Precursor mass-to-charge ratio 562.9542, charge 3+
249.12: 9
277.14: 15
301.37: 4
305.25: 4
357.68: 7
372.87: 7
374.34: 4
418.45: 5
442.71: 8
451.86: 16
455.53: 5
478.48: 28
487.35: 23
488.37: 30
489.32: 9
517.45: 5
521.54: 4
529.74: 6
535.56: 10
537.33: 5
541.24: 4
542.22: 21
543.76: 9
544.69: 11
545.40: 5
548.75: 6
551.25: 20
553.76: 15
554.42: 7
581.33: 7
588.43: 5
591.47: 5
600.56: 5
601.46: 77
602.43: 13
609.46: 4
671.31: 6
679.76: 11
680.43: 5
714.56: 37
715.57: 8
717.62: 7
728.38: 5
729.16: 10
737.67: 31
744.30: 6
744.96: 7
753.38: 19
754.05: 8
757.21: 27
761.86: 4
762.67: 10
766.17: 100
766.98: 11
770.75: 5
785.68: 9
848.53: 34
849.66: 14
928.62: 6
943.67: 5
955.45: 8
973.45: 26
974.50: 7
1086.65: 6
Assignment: [+57.0215]-VGDDHYGTAILNNLK, 75%
Observed mass: 1685.841 Da
Peak labels: 372.87 -> b(6)++; 374.34 -> y(3); 451.86 -> b(8)++; 478.48 -> b(9)-H2O++; 487.35 -> b(9)++; 488.37 -> y(4); 489.32 -> y(4) M+1; 543.76 -> b(10)++; 553.76 -> y(10)++; 581.33 -> b(5); 600.56 -> b(11)++; 601.46 -> y(5); 602.43 -> y(5) M+1; 679.76 -> y(12)++; 714.56 -> y(6); 715.57 -> y(6) M+1; 737.67 -> y(13)++; 744.30 -> b(6); 766.17 -> y(14)++; 785.68 -> y(7); 943.67 -> y(9); 955.45 -> b(9)-H2O; 973.45 -> b(9); 974.50 -> b(9) M+1; 1086.65 -> b(10)

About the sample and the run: This one is from Bacillus subtilis subsp. subtilis str. 168. Conditions of this sample: strain: 168 trp+; material: cells; extract: trypsin digest; method: LTQ Orbitrap Elite, CID. Proteolysis: trypsin. Fragmentation was carried out by CID. Fragment tolerance: 0.5 m/z.